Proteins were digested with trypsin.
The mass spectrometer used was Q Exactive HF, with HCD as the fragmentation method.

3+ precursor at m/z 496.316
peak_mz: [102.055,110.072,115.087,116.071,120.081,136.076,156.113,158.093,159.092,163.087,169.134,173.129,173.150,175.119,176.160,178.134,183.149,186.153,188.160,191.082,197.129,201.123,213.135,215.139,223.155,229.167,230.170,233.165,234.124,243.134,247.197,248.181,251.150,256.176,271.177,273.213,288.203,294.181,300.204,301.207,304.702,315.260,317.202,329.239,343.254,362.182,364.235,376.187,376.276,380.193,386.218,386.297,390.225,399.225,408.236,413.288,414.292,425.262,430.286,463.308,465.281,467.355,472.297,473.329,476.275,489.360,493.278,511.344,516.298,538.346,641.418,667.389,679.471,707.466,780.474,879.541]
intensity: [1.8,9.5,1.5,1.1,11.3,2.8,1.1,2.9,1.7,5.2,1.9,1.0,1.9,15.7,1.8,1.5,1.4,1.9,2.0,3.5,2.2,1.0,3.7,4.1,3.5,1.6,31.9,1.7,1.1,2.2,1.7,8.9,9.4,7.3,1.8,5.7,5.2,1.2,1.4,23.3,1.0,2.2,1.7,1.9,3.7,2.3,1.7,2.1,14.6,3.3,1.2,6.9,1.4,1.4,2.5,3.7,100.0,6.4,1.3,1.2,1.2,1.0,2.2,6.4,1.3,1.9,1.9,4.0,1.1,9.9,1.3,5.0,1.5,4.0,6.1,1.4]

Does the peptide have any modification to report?
Yes, as follows: a TMT 6/10/11-plex tag on the N-terminus.

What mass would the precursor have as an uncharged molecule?
Computed: 1485.926 Da. Method: (m/z − 1.00728) × 3.

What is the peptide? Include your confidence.
(+229.16)-ALPPVLELHLR, 99%

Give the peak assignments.
102.055 E immonium
110.072 H immonium
158.093 y1-NH3+
169.134 int PV-CO
175.119 y1+
197.129 int PV
213.135 y3++
215.139 int LE-CO
223.155 int LH-CO
230.170 intact tag
243.134 int LE
251.150 int LH
271.177 y2-NH3+
273.213 a1+
288.203 y2+
294.181 int PPV
301.207 b1+
362.182 int ELH-H2O
364.235 int LHL
380.193 int ELH
386.297 a2+
408.236 y3-NH3+
414.292 b2+
425.262 y3+
493.278 int LELH
511.344 b3+
538.346 y4+
667.389 y5+
679.471 a5+
707.466 b5+
780.474 y6+
879.541 y7+

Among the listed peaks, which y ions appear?
y1, y2, y3, y4, y5, y6 and y7.

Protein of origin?
ubiquitinyl hydrolase 1 (EHUX00137_LOCUS5321, A0A6V2MAN2), residues 376 to 386; it is shared, with other genes numbering 1.

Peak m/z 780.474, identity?
The peak at m/z 780.474 belongs to y6+, i.e. the last 6 residues (LELHLR), charge 1+.